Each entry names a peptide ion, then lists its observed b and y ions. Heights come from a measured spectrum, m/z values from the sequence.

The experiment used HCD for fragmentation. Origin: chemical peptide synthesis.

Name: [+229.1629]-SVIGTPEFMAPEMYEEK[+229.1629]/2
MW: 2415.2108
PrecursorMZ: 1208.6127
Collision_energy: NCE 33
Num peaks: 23
317.202 30 b1
376.276 35 y1
416.271 63 b2
505.318 26 y2
529.355 63 b3
586.376 47 b4
634.361 16 y3
687.424 100 b5
797.424 17 y4
865.404 3 y12^2
913.519 17 b7
928.465 15 y5
1057.507 2 y6
1060.588 18 b8
1154.560 79 y7
1191.628 23 b9
1225.597 33 y8
1262.665 30 b10
1356.638 14 y9
1488.761 4 b12
1503.706 10 y10
1729.802 31 y12
1887.871 6 y14

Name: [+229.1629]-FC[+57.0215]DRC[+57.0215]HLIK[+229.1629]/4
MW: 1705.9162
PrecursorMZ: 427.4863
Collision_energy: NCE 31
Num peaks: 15
245.184 1 y2^2
369.167 7 b6^3
376.276 64 y1
377.239 1 b1
404.702 5 b4^2
406.862 3 b7^3
484.718 11 b5^2
489.360 52 y2
553.247 100 b6^2
602.444 5 y3
609.789 15 b7^2
652.296 4 b3
665.850 1 y8^2
666.331 1 b8^2
968.428 2 b5

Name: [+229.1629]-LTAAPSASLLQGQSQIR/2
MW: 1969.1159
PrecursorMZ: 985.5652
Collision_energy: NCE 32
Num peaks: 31
175.119 17 y1
288.203 3 y2
343.254 51 b1
416.262 2 y3
444.302 37 b2
465.262 1 y8^2
503.294 4 y4
515.339 66 b3
586.376 100 b4
631.352 1 y5
683.429 2 b5
688.374 9 y6
692.881 2 y13^2
770.461 5 b6
816.432 8 y7
841.498 6 b7
928.530 7 b8
929.516 12 y8
1041.614 6 b9
1042.600 10 y9
1129.632 8 y10
1154.698 5 b10
1200.670 3 y11
1282.757 3 b11
1287.702 2 y12
1339.778 1 b12
1384.754 35 y13
1455.791 8 y14
1526.828 5 y15
1627.876 5 y16
1796.011 1 b16

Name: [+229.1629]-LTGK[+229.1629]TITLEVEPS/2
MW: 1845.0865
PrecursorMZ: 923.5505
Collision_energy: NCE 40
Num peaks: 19
106.050 9 y1
203.103 80 y2
343.254 22 b1
444.302 9 b2
501.323 5 b3
536.860 39 b6^2
587.384 83 b7^2
643.926 47 b8^2
673.340 3 y6
708.447 100 b9^2
757.982 11 b10^2
822.503 3 b11^2
858.581 9 b4
959.629 9 b5
1072.713 7 b6
1173.761 7 b7
1286.845 4 b8
1415.887 5 b9
1514.956 1 b10

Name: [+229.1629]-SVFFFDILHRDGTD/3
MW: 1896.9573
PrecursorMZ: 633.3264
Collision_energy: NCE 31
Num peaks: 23
134.045 3 y1
317.202 3 b1
350.654 32 y6^2
407.196 22 y7^2
416.271 16 b2
463.738 25 y8^2
521.252 11 y9^2
563.242 33 y5
563.339 64 b3
594.786 11 y10^2
700.301 98 y6
710.407 76 b4
746.419 5 b10^2
803.933 4 b11^2
813.385 69 y7
832.443 4 b12^2
857.476 9 b5
926.469 15 y8
972.503 100 b6
1041.496 25 y9
1085.587 20 b7
1188.564 8 y10
1198.671 10 b8

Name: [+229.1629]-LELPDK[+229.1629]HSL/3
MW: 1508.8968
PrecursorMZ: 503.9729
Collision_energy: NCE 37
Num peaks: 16
110.071 51 imm(H)
132.102 4 y1
219.134 8 y2
343.254 9 b1
356.193 6 y3
357.229 4 y4^2
463.269 5 y6^2
472.297 42 b2
519.811 2 y7^2
577.863 100 b6^2
585.381 28 b3
646.392 8 b7^2
713.451 2 y4
797.461 27 b5
828.478 2 y5
925.530 4 y6